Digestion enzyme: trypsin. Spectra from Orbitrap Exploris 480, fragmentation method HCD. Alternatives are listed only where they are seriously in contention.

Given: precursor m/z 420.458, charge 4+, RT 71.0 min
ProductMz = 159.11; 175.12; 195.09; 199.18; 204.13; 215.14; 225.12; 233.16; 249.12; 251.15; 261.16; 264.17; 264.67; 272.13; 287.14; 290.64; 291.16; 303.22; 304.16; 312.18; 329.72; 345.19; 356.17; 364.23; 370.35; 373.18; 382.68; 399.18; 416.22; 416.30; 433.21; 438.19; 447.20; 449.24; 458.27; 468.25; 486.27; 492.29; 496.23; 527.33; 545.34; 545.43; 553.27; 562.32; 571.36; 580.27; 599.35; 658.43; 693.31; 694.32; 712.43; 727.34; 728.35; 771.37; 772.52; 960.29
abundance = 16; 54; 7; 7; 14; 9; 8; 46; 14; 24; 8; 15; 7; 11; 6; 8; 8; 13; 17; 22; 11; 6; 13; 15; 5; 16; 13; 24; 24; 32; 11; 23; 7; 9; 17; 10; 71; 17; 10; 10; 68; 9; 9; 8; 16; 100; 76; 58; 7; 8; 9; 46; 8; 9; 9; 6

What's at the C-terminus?
Arginine (R)

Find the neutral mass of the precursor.
The calculation (m/z − 1.00728) × 4 returns 1677.803 Da.

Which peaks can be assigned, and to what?
  175.12 y1+
  251.15 b2+
  438.19 y7-H2O++
  312.18 y2+
  492.29 b4+
  364.23 b3+
  382.68 y6++
  449.24 y3+
  225.12 y3++
  693.31 y5+
  447.20 y7++

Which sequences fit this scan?
* LHIQFFEADEHHR [confident]
Likely also present: GHFGPINSVAFHPDGK, 4+, precursor 420.71. Ions: b2+ 195.09, y2+ 204.13, b4+ 399.18, y4+ 416.22, b5+ 496.23, y5+ 553.27